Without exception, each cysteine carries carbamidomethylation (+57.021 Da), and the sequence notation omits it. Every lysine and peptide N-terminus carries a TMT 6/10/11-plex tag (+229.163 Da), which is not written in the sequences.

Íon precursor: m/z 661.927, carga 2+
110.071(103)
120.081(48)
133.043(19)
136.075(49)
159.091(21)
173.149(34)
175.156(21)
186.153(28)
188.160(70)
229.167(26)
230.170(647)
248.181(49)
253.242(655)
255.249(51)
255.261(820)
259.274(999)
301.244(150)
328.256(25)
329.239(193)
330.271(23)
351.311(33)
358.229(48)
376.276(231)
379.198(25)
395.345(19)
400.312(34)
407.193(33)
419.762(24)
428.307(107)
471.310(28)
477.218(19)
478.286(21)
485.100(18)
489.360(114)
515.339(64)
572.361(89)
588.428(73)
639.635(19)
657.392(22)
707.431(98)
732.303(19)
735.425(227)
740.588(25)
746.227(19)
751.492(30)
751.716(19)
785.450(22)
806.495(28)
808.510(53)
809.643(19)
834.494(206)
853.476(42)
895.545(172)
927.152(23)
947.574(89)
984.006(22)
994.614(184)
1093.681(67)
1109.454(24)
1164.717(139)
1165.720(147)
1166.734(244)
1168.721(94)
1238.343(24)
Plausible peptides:
- VVSGYVIK [very high, 99%]
Intensity explained: 40%; Cleavages seen: 7 of 7; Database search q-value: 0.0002; Order not fixed by the main ion series: none
Ion assignments: 230.170 whole tag, 376.276 y1, 735.425 b5, 834.494 b6, 329.239 b1, 994.614 y7, 895.545 y6, 301.244 a1, 489.360 y2, 428.307 b2, 707.431 a5, 572.361 b4, 947.574 b7, 588.428 y3, 515.339 b3, 808.510 y5, 136.075 imm Y, 400.312 a2, 407.193 int(VSGY), 751.492 y4, 806.495 a6

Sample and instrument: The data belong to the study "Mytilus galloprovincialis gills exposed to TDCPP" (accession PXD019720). The sample analysed here came from Mytilus galloprovincialis. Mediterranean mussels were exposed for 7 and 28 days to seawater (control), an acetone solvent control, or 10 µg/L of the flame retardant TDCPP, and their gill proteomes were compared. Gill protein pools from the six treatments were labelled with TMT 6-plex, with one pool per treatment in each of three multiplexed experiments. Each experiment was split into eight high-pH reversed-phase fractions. Sample details: run type: fraction series; material: gills; mixed conditions: control, solvent control (acetone) and TDCPP 10 µg/L at 7 and 28 days; extract: high pH reversed-phase peptide fraction; fraction: fraction 7. Digestion protease: trypsin. Tandem mass spectra were obtained on LTQ Orbitrap Elite.